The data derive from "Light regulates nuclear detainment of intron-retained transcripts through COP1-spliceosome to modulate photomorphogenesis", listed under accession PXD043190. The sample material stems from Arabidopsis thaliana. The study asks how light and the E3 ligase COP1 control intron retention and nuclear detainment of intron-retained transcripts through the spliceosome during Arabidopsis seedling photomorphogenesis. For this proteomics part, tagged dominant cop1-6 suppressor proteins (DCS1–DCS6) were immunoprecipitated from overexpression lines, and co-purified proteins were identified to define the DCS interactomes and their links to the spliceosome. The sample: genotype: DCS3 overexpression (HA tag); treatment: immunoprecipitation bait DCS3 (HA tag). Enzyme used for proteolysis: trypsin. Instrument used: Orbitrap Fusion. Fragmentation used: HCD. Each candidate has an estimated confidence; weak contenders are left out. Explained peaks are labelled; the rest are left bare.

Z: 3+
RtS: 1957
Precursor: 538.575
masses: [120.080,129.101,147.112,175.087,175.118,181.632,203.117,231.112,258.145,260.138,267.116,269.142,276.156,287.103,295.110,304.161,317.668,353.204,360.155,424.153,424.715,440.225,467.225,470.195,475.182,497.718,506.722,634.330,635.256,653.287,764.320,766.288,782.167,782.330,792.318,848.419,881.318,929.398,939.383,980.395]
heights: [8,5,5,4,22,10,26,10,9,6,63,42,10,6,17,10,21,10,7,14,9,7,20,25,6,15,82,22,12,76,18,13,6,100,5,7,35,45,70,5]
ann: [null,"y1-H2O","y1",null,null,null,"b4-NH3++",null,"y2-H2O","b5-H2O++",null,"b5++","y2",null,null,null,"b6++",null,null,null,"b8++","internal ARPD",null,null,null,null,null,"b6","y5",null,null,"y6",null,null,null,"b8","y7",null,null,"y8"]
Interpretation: PARPDPVDMDEDEK, confident
PTMs: none | Calculated mass: 1612.7039 Da | Cleavages seen: 7 of 13 | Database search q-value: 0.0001 | Residues whose order the peaks leave open: P1-D5, D10-D12